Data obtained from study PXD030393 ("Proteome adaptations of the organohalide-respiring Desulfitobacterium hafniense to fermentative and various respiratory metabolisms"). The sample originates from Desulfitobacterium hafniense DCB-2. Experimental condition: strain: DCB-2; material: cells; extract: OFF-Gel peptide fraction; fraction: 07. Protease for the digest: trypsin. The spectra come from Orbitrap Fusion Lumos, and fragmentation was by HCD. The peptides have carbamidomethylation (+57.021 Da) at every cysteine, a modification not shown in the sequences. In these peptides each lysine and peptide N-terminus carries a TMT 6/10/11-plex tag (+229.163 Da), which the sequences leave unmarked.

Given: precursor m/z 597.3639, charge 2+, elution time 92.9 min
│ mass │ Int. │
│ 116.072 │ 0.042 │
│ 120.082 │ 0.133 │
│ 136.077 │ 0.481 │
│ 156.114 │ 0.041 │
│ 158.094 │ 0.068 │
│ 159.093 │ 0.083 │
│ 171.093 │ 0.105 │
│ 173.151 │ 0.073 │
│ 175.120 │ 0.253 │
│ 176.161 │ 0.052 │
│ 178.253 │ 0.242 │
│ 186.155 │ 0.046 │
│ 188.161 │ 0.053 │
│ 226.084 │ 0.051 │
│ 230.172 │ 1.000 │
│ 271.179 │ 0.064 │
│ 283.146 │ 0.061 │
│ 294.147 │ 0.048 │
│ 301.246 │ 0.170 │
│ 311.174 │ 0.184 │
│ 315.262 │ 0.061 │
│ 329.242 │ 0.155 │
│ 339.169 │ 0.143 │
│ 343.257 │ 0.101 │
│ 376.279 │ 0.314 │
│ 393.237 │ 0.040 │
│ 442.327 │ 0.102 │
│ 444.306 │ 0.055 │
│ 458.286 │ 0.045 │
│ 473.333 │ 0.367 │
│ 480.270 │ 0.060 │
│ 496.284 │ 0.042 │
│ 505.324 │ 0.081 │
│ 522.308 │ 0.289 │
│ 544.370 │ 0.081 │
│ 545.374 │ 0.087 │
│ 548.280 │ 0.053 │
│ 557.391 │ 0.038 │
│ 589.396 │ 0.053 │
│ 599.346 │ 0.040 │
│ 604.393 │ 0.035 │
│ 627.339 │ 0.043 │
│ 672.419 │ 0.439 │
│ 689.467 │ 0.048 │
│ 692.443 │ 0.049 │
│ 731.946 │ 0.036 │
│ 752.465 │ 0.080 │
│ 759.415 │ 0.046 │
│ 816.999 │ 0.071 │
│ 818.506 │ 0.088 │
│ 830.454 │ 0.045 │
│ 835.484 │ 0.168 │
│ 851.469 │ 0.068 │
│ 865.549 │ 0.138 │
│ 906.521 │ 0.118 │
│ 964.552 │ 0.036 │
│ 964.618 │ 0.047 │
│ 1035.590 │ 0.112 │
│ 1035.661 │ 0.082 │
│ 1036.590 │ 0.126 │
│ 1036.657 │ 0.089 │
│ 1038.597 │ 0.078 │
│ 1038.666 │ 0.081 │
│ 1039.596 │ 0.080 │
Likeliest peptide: LTLDYALR
Estimated confidence: 99%
Intensity explained: 42%
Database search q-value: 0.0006
Protein match: 16S rRNA (cytosine(967)-C(5))-methyltransferase (Dhaf_3851, B8FS79)
Ions assigned:
Imm-Y	136.077
y1-NH3	158.094
y1	175.120
whole tag	230.172
y2-NH3	271.179
a1	315.262
b1	343.257
b2	444.306
y4	522.308
b3	557.391
b4	672.419
b5	835.484
y7	851.469
b6	906.521